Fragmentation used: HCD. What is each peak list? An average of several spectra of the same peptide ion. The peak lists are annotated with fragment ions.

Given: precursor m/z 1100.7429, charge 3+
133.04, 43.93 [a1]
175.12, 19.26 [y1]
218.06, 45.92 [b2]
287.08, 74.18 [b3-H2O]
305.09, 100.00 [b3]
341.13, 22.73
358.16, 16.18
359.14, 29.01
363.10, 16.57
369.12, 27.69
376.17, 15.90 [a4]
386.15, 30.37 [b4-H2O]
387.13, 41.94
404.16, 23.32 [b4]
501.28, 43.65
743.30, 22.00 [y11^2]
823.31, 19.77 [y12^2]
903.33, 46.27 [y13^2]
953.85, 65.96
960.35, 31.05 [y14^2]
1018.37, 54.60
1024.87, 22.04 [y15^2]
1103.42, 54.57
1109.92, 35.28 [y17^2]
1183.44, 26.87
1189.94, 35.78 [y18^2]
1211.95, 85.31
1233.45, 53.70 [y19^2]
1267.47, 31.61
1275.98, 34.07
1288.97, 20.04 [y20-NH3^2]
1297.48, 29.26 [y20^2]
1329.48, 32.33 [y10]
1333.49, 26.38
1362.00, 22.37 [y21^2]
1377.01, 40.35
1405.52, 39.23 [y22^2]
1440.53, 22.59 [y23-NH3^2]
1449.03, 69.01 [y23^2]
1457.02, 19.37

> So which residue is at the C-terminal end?
R = arginine.

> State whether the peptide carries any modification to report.
Yes. Reportable: carbamidomethylation on C1, carbamidomethylation on C10, carbamidomethylation on C15, carbamidomethylation on C16, carbamidomethylation on C20, carbamidomethylation on C21, carbamidomethylation on C25 and carbamidomethylation on C26.

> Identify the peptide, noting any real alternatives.
C[Carbamidomethyl]GSVSSEQSC[Carbamidomethyl]GLENC[Carbamidomethyl]C[Carbamidomethyl]RPSC[Carbamidomethyl]C[Carbamidomethyl]QTTC[Carbamidomethyl]C[Carbamidomethyl]R
Match probability: 0.99